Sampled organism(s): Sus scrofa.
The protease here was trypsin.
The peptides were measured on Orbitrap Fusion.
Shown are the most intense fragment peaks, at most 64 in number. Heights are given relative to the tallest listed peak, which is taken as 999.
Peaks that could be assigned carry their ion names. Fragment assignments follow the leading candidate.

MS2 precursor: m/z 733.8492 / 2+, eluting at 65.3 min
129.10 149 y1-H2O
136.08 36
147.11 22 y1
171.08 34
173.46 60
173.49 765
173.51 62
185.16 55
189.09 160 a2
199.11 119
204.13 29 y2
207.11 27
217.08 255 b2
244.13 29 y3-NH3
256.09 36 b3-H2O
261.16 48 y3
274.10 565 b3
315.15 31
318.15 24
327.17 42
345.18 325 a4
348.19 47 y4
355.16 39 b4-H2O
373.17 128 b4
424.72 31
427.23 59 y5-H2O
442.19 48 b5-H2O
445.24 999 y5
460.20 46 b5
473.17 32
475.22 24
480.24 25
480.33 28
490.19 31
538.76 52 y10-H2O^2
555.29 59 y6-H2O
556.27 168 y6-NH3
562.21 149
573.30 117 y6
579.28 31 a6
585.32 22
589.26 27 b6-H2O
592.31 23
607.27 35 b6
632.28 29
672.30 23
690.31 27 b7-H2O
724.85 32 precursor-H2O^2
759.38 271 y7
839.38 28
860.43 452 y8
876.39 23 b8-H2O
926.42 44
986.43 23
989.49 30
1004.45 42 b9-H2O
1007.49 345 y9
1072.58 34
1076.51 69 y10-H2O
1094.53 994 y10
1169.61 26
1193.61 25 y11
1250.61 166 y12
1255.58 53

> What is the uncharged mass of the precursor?
In daltons, 1465.684, from (m/z − 1.00728) × 2.

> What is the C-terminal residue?
That is lysine (K).

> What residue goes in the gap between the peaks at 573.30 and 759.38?
Between the peaks lies a gap of 186.08, matching tryptophan (W), for which the residue mass is 186.08.

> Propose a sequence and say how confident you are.
* SEGVSFTWQPSGGK [0.99]

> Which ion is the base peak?
Ion: y5. m/z: 445.24. Corresponds to the last 5 residues (PSGGK), charge 1+.